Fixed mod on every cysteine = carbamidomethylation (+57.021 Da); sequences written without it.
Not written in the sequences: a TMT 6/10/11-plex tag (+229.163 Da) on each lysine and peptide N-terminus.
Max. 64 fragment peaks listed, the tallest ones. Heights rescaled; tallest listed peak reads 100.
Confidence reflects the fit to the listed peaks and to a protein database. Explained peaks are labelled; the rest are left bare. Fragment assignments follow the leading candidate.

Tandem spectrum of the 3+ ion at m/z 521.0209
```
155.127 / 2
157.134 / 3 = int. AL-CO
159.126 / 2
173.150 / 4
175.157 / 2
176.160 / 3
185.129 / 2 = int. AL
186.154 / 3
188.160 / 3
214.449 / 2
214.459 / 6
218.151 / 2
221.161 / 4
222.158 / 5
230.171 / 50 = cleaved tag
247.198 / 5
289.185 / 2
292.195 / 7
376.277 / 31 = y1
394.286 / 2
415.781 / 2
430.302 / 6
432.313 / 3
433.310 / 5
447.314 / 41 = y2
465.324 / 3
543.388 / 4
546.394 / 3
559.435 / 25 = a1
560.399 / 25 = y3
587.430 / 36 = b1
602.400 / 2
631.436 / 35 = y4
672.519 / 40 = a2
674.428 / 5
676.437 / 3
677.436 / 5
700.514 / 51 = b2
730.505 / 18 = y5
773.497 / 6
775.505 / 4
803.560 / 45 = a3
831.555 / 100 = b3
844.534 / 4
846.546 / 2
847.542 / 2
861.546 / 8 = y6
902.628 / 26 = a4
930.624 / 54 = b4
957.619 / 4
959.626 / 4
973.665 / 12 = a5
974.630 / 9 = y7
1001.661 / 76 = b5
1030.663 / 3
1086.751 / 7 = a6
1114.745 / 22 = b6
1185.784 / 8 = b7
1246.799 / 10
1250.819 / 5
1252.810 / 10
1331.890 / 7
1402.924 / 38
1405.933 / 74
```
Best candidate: KLMVALAK
Match confidence: 0.99
Alternative assignments: nothing close
Chemical formula: C64[13C]12H136N13[15N]3O15S; Calculated monoisotopic mass: 1560.0405 Da; Precursor error: +0.2 ppm; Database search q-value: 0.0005; Observed mass: 1560.041 Da

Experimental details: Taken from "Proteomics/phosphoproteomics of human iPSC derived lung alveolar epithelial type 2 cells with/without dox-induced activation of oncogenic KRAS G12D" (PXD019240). The sample was obtained from Homo sapiens. Tryptic digestion, TMT 10-plex labelling of eight samples, pooling, basic reversed-phase HPLC into 12 fractions; each fraction analysed directly for proteome and after phosphopeptide enrichment; HCD on Q Exactive HF-X; MaxQuant/Andromeda peak lists. The sample: strain: iPSC line with NKX2-1 GFP and SFTPC tdTomato reporters; material: iPSC-derived alveolar epithelial type 2 cells; genotype: doxycycline-inducible KRAS G12D in AAVS1; extract: whole proteome; tmt mix: doxycycline vs vehicle. The protein sample was treated with trypsin for digestion. Mass spectrometer: Q Exactive HF-X. Processing: isotope clusters collapsed and converted to charge 1; other peaks left as measured.